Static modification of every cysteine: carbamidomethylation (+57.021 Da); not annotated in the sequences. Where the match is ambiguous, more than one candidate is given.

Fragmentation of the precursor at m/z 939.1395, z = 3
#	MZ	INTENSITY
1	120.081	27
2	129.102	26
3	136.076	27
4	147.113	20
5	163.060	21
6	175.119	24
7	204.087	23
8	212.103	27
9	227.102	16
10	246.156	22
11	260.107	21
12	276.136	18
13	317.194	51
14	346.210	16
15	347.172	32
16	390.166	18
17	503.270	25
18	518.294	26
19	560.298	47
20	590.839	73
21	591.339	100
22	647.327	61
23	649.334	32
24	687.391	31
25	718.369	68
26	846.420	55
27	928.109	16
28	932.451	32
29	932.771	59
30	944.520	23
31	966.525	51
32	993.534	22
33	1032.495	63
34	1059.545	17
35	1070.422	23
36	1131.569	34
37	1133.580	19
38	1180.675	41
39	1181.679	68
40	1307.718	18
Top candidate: FQAVQISGLDPNGEQVVWQASGWAAR picked at isotope +1 (prob. 90%)
Modifications: none
Chemical formula: C126H188N36O38
Theoretical neutral mass: 2813.3885 Da
Matched intensity: 45%
Bonds covered: 15 of 25
From protein: Peptide deformylase, mitochondrial (PDF, Q9HBH1)
Taxon: Homo sapiens
Measured neutral mass: 2814.397 Da (M+1 peak)
Residues whose order the peaks leave open: F1-Q2, V4-I6, S7-L9, P11-V16
Labelled peaks:
175.12: y1
246.16: y2
317.19: y3
503.27: y4
560.30: y5
647.33: y6
718.37: y7
846.42: y8
1032.50: y9
1131.57: y10
276.14: b2
347.17: b3
687.39: b6
944.52: b9
1059.55: b10
212.10: PN internal
120.08: F immonium

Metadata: Species of origin: Homo sapiens. The digesting enzyme was trypsin. Spectra were acquired by HCD fragmentation.